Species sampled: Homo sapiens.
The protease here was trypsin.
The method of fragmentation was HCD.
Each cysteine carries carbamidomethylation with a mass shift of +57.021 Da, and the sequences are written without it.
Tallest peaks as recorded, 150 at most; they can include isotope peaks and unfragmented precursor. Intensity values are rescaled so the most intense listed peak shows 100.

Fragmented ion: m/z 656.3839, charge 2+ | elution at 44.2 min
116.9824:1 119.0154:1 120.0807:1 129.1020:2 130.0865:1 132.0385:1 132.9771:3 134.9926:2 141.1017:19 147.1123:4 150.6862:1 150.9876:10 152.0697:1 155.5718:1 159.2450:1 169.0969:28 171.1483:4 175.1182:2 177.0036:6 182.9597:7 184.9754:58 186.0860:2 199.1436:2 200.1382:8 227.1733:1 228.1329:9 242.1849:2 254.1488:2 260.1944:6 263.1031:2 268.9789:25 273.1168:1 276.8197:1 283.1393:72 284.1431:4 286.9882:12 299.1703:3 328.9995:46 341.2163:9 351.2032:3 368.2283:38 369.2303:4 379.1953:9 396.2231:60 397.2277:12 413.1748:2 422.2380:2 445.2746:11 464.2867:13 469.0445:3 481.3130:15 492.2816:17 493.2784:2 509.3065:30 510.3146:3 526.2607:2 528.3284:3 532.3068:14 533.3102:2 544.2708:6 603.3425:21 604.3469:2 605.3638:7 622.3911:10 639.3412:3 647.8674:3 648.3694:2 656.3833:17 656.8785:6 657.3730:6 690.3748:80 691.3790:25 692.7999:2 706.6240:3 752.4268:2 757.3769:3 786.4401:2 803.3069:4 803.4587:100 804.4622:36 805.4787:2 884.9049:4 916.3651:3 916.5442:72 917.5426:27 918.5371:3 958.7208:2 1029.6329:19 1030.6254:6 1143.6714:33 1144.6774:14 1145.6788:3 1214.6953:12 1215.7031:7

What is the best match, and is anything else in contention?
PANLLISASGQLK
Chance of being right: 99%

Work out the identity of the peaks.
y1-H2O = 129.1020; y1-NH3 = 130.0865; a2 = 141.1017; y1 = 147.1123; b2 = 169.0969; internal AN = 186.0860; internal NL-CO = 200.1382; internal LL = 227.1733; internal NL = 228.1329; y2-H2O = 242.1849; y2 = 260.1944; internal SGQ = 273.1168; b3 = 283.1393; b3 isotope = 284.1431; internal ANL = 299.1703; internal NLL = 341.2163; a4 = 368.2283; a4 isotope = 369.2303; b4-NH3 = 379.1953; b4 = 396.2231; b4 isotope = 397.2277; y4 = 445.2746; a5 = 481.3130; b5-NH3 = 492.2816; b5 = 509.3065; b5 isotope = 510.3146; y5 = 532.3068; y5 isotope = 533.3102; y6 = 603.3425; y6 isotope = 604.3469; b6-NH3 = 605.3638; b6 = 622.3911; precursor-NH3 2+ = 647.8674; precursor-NH3 2+ isotope = 648.3694; precursor 2+ = 656.3833; y7 = 690.3748; y7 isotope = 691.3790; y8-NH3 = 786.4401; y8 = 803.4587; y8 isotope = 804.4622; y9 = 916.5442; y9 isotope = 917.5426; y10 = 1029.6329; y11 = 1143.6714; y11 isotope = 1144.6774; y11 2nd isotope = 1145.6788; y12 = 1214.6953; y12 isotope = 1215.7031

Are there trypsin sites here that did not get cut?
No missed sites.

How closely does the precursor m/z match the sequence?
Theory gives m/z 656.3852; the error is then -1.9 ppm.

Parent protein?
Cyclin-dependent kinase 20 (CDK20, Q8IZL9), residues 130 to 142.

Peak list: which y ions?
y1, y2, y4, y5, y6, y7, y8, y9, y10, y11 and y12.